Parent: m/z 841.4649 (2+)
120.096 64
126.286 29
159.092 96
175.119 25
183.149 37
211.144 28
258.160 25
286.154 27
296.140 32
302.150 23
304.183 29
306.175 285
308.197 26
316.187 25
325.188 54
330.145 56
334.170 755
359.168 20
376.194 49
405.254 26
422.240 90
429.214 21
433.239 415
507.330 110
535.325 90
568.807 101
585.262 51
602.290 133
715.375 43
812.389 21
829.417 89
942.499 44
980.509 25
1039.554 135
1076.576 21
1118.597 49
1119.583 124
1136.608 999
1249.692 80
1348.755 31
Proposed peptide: [Dimethyl:2H(4)]-DWVIPPINLPENSR
Assignment confidence: 90%
Mods: a deuterated dimethyl label on the N-terminus; Chemical formula: C77H116[2H]4N20O22; Calculated monoisotopic mass: 1680.9137 Da; Mass error: +0.9 ppm; Share of listed intensity explained: 91%; Cleavages seen: 10 of 13; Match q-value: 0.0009; Taxon: Mus musculus; Order not fixed by the main ion series: D1-W2, P10-E11, N12-S13
Ion assignments: 120.096 is a_1, 159.092 is immonium W, 175.119 is y_1, 183.149 is int(IP-CO), 211.144 is int(IP), 258.160 is int(WV-CO), 286.154 is int(WV), 306.175 is a_2, 308.197 is int(IPP), 325.188 is int(PIN), 334.170 is b_2, 359.168 is y_3-NH3, 376.194 is y_3, 422.240 is int(PPIN), 433.239 is b_3, 535.325 is int(PPINL), 568.807 is y_10²⁺, 585.262 is y_5-NH3, 602.290 is y_5, 715.375 is y_6, 812.389 is y_7-NH3, 829.417 is y_7, 942.499 is y_8, 1039.554 is y_9, 1118.597 is y_10-H2O, 1119.583 is y_10-NH3, 1136.608 is y_10, 1249.692 is y_11, 1348.755 is y_12

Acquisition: The sample was obtained from Mus musculus. The study asks which neuronal proteins are proteolytically processed during glutamate-induced excitotoxicity, using N-terminomics (TAILS) on cultured mouse cortical neurons. Untreated neurons and neurons treated with 100 µM glutamate, with or without 20 µM calpeptin, for 30 or 240 min were differentially dimethyl-labelled and combined 1:1, in three biological replicates. These runs appear to be fractions of a calpeptin plus glutamate, 240 min, replicate 3 mix. Experimental condition: strain: C57BL/6; material: primary cortical neurons (embryonic, 7 days in vitro); medium: neurobasal medium with B27; extract: N-terminal peptide enrichment (TAILS); fraction: fraction 1. Enzyme used for proteolysis: trypsin. MS instrument: LTQ Orbitrap | fragmentation: HCD.